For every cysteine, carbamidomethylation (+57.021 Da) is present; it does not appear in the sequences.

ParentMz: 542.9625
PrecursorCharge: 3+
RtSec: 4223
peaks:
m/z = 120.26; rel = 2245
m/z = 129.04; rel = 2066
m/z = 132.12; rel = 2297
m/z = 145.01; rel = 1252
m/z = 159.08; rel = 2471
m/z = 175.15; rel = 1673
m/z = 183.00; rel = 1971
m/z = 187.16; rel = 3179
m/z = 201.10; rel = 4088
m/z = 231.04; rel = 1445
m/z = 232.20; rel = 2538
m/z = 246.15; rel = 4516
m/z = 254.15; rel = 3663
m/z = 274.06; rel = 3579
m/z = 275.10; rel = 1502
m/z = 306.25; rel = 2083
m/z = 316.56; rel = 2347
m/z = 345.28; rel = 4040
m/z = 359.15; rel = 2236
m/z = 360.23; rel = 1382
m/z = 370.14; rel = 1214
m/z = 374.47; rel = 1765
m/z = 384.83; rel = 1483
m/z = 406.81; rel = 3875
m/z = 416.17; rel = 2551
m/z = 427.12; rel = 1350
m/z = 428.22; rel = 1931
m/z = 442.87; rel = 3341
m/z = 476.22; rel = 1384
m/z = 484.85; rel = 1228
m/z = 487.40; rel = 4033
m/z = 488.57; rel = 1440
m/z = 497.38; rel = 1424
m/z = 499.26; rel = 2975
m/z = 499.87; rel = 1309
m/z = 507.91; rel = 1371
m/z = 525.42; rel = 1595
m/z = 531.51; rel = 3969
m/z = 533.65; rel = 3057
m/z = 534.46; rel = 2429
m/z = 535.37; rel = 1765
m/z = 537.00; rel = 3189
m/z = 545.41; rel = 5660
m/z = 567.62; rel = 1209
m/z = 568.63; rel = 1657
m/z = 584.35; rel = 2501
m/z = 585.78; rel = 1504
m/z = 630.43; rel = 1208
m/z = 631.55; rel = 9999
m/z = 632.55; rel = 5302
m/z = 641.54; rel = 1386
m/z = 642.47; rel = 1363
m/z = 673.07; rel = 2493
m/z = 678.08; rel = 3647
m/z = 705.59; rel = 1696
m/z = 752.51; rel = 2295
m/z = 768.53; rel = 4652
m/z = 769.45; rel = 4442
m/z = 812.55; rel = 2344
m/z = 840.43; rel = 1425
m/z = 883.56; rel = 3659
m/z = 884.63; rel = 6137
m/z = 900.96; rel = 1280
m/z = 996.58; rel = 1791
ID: RPGWSLDALSGAALGR
Confidence: firm
Modified residues: none | Elemental formula: C71H115N23O21 | Explained intensity: 36% | Backbone bonds with an ion: 11 of 15 | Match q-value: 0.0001
Labelled peaks: 631.55 y_7; 632.55 y_7 iso1; 345.28 y_3; 487.40 y_5; 406.81 b_7^2; 254.15 b_2; 883.56 b_8; 537.00 p-18^3; 499.26 b_9^2; 416.17 y_4; 232.20 y_2; 584.35 b_5; 159.08 Imm-W; 812.55 b_7; 996.58 b_9; 175.15 y_1; 488.57 y_5 iso1; 497.38 b_4

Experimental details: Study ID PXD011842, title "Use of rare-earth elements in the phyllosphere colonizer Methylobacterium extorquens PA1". Species sampled: Methylorubrum extorquens PA1. enzyme=trypsin. The measurements used Orbitrap Fusion as the mass spectrometer and HCD for fragmentation. Fragment m/z values are accurate only to about 0.5.